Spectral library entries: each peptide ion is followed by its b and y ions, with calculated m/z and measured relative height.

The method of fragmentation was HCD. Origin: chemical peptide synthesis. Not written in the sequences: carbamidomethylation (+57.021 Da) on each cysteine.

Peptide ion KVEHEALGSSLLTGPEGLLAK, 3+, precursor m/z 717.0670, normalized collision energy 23
147.1128|49 = y1
218.1499|47 = y2
331.2340|52 = y3
364.2211|53 = y7^2+
392.7318|38 = y8^2+
404.2216|30 = b7^2+
443.2556|124 = y9^2+
476.2484|43 = b9^2+
494.2722|10 = b4
499.7977|81 = y10^2+
501.3395|26 = y5
519.7643|216 = b10^2+
556.3397|36 = y11^2+
576.3064|733 = b11^2+
623.3148|16 = b5
632.8484|999 = b12^2+
683.3723|859 = b13^2+
694.3519|47 = b6
711.8830|302 = b14^2+
727.4349|471 = y7
728.4245|141 = y15^2+
784.4564|880 = y8
807.4359|88 = b7
824.9307|10 = b16^2+
853.4414|28 = b17^2+
864.4574|13 = b8
885.5040|957 = y9
909.9835|47 = b18^2+
951.4894|33 = b9
966.5255|44 = b19^2+
998.5881|342 = y10
1002.0440|36 = b20^2+
1038.5215|72 = b10
1111.6721|37 = y11
1151.6055|112 = b11
1264.6896|55 = b12
1342.7577|12 = y14

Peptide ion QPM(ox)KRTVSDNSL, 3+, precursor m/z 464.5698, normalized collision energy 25
132.1019|999 = y1
219.1339|377 = y2
530.2662|310 = b9^2+
587.2877|480 = b10^2+
630.8037|713 = b11^2+

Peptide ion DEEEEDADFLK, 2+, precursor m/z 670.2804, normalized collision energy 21
147.1128|284 = y1
245.0768|999 = b2
260.1969|126 = y2
374.1194|529 = b3
407.2653|130 = y3
419.2031|52 = y7^2+
503.1620|317 = b4
522.2922|227 = y4
548.2457|272 = y9^2+
593.3293|193 = y5
632.2046|137 = b5
708.3563|438 = y6
837.3989|581 = y7
966.4415|673 = y8
1095.4840|621 = y9

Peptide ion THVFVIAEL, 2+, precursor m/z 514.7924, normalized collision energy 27
132.1019|999 = y1
239.1139|110 = b2
261.1445|105 = y2
338.1823|221 = b3
384.7238|95 = b7^2+
485.2507|242 = b4
584.3191|846 = b5
697.4032|888 = b6
768.4403|744 = b7
897.4828|539 = b8

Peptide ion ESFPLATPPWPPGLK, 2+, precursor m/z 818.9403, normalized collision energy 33
147.1128|104 = y1
217.0819|59 = b2
260.1969|39 = y2
414.2711|97 = y4
446.2580|54 = y8^2+
461.2031|39 = b4
511.3239|564 = y5
637.3688|84 = y12^2+
697.4032|80 = y6
794.4559|93 = y7
891.5087|999 = y8
992.5564|256 = y9
1063.5935|275 = y10
1176.6776|64 = y11
1273.7303|174 = y12

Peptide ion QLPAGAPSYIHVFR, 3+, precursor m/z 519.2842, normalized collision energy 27
175.1190|21 = y1
242.1499|223 = b2
279.6610|51 = y4^2+
322.1874|67 = y2
336.2030|18 = y5^2+
417.7347|30 = y6^2+
421.2558|71 = y3
461.2507|12 = y7^2+
509.7771|488 = y8^2+
545.2957|56 = y9^2+
558.3147|184 = y4
573.8063|230 = y10^2+
609.3250|200 = y11^2+
657.8513|999 = y12^2+
671.3987|66 = y5
714.3933|7 = y13^2+
834.4621|32 = y6
921.4941|54 = y7
1018.5469|619 = y8
1089.5840|12 = y9
1146.6055|125 = y10
1217.6426|38 = y11

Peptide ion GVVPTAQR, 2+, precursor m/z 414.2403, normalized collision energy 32
157.0972|200 = b2
175.1190|95 = y1
256.1656|44 = b3
286.6612|444 = y5^2+
303.1775|14 = y2
336.1954|14 = y6^2+
374.2146|105 = y3
475.2623|240 = y4
572.3151|999 = y5
671.3835|89 = y6

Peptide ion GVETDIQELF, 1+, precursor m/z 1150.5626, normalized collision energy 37
157.0972|999 = b2
166.0863|309 = y1
279.1703|203 = y2
286.1397|830 = b3
387.1874|353 = b4
502.2144|370 = b5
615.2985|165 = b6

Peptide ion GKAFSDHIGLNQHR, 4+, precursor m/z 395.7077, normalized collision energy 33
156.5926|87 = y2^2+
175.1190|555 = y1
186.1237|386 = b2
257.1608|80 = b3
277.6433|94 = y4^2+
312.1779|501 = y2
325.5141|64 = y8^3+
334.1854|51 = y5^2+
362.6961|251 = y6^2+
363.8564|23 = y9^3+
372.1772|79 = b7^2+
392.8671|45 = y10^3+
404.2292|45 = b4
419.2381|156 = y7^2+
428.7192|48 = b8^2+
440.2365|283 = y3
441.8899|118 = y11^3+
457.2299|125 = b9^2+
487.7676|355 = y8^2+
491.2613|19 = b5
545.2811|97 = y9^2+
554.2794|433 = y4
570.7935|29 = b11^2+
588.7971|457 = y10^2+
606.2882|77 = b6
662.3312|239 = y11^2+
667.3634|110 = y5
724.3849|999 = y6
743.3471|132 = b7
837.4689|292 = y7

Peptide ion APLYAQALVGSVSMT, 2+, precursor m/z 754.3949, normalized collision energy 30
120.0655|286 = y1
169.0972|330 = b2
251.1060|477 = y2
282.1812|170 = b3
338.1380|97 = y3
445.2445|548 = b4
516.2817|216 = b5
644.3402|289 = b6
715.3774|613 = b7
828.4614|999 = b8
927.5298|796 = b9
984.5513|309 = b10
1071.5834|143 = b11

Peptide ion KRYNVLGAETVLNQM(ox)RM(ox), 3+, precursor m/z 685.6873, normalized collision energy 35
166.0532|999 = y1
322.1544|60 = y2
356.1493|73 = y5^2+
451.7640|78 = b8^2+
469.1898|84 = y3
562.3096|87 = b4
566.8091|165 = b10^2+
597.2484|154 = y4
616.3433|87 = b11^2+
661.3780|140 = b5
711.2913|243 = y5
774.4621|217 = b6
824.3753|232 = y6
831.4835|132 = b7
902.5207|86 = b8
923.4437|65 = y7
1031.5632|115 = b9
1132.6110|75 = b10